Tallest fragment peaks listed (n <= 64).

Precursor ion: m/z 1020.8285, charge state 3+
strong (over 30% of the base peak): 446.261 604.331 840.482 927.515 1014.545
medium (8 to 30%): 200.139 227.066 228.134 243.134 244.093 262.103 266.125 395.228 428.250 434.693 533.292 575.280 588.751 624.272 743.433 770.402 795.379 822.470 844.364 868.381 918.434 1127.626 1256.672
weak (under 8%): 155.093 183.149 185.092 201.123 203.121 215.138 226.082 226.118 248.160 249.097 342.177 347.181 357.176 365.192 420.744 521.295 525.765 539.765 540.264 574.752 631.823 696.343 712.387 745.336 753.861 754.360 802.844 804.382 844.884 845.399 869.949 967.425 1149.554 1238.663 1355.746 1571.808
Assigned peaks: y2 = 248.160, y4 = 446.261, y5 = 533.292, y7 = 743.433, y8 = 840.482, y8(2+) = 420.744, y9 = 927.515, y10 = 1014.545, y11 = 1127.626, y12 = 1256.672, y13 = 1355.746, y15 = 1571.808, b2 = 266.125, b3 = 365.192, b4 = 521.295, b9(2+) = 588.751, b10(2+) = 624.272, b12(2+) = 745.336, b13(2+) = 802.844, b16(2+) = 967.425, y4-H2O = 428.250, y8-H2O = 822.470, y12-H2O = 1238.663, b2-NH3 = 249.097, b3-H2O = 347.181, b5-H3PO4 = 604.331, b7-H3PO4 = 868.381, b7-H3PO4(2+) = 434.693, b9-H3PO4(2+) = 539.765, b10-H3PO4 = 1149.554, b10-H3PO4(2+) = 575.280, b11-H3PO4(2+) = 631.823, b12-H3PO4(2+) = 696.343, b13-H3PO4(2+) = 753.861, b14-H3PO4(2+) = 804.382, b14-H2O(2+) = 844.364, b16-H3PO4(2+) = 918.434, internal-SP = 185.092, internal-QV-CO = 200.139, internal-TV = 201.123, internal-LE-CO = 215.138, internal-QV = 228.134, internal-LE = 243.134, internal-SPPL = 395.228, b9-H3PO4(2+)+i = 540.264, b13-H3PO4(2+)+i = 754.360
Hits:
  HQVRT[+79.9663]PS[+79.9663]PLALEDTVELSSPPLSPTTK (99%)
Error: +0.6 ppm | Backbone bonds with an ion: 17 of 26 | Organism: Mus musculus | Neutral mass: 3059.464 Da

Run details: Biological source: Mus musculus. Recorded for this sample: material: CD11b+ myeloid bone marrow cells; genotype: Ptpn11 D61G heterozygous; time: 2 h; medium: serum-free medium; extract: TiO2-enriched phosphopeptides. Proteins were subjected to digestion with trypsin. Mass spectrometer used: Q Exactive.